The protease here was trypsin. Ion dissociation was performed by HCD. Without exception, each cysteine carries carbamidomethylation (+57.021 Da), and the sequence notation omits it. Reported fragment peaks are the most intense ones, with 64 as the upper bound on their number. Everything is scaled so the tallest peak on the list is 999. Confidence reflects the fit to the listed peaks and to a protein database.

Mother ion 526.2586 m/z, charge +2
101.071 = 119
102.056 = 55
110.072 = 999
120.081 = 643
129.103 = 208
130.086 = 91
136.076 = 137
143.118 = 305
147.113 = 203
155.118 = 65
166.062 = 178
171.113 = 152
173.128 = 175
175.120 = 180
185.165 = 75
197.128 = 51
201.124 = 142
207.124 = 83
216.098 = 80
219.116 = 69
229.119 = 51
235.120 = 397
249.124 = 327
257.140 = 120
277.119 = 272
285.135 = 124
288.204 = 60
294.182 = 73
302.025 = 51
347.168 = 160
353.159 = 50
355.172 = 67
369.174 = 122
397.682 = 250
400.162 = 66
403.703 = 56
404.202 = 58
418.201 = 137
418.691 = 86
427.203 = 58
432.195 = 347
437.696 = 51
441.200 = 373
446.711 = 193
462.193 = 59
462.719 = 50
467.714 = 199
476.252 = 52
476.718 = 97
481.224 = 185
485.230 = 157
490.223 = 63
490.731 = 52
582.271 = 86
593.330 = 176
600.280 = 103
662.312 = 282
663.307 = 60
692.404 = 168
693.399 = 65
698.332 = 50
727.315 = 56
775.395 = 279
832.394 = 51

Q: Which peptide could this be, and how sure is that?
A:
1. FEISIDGDR - 99%

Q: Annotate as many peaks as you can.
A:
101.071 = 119 ?
102.056 = 55 immonium E
110.072 = 999 ?
120.081 = 643 immonium F
129.103 = 208 ?
130.086 = 91 ?
136.076 = 137 ?
143.118 = 305 ?
147.113 = 203 ?
155.118 = 65 ?
166.062 = 178 ?
171.113 = 152 ?
173.128 = 175 ?
175.120 = 180 y1+
185.165 = 75 ?
197.128 = 51 ?
201.124 = 142 ?
207.124 = 83 ?
216.098 = 80 ?
219.116 = 69 ?
229.119 = 51 ?
235.120 = 397 ?
249.124 = 327 a2+
257.140 = 120 ?
277.119 = 272 b2+
285.135 = 124 ?
288.204 = 60 ?
294.182 = 73 ?
302.025 = 51 ?
347.168 = 160 y3+
353.159 = 50 ?
355.172 = 67 ?
369.174 = 122 ?
397.682 = 250 ?
400.162 = 66 ?
403.703 = 56 ?
404.202 = 58 ?
418.201 = 137 ?
418.691 = 86 ?
427.203 = 58 ?
432.195 = 347 ?
437.696 = 51 ?
441.200 = 373 ?
446.711 = 193 ?
462.193 = 59 y4+
462.719 = 50 ?
467.714 = 199 ?
476.252 = 52 ?
476.718 = 97 ?
481.224 = 185 ?
485.230 = 157 ?
490.223 = 63 ?
490.731 = 52 ?
582.271 = 86 ?
593.330 = 176 ?
600.280 = 103 ?
662.312 = 282 y6+
663.307 = 60 ?
692.404 = 168 ?
693.399 = 65 ?
698.332 = 50 ?
727.315 = 56 ?
775.395 = 279 y7+
832.394 = 51 ?

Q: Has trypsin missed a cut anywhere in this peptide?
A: Count: 0.

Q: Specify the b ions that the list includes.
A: b2.

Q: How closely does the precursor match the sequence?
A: Theoretical m/z 526.2564; mass error +4.2 ppm.

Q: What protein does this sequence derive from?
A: Titin (TTN, Q8WZ42), residues 9630 to 9638.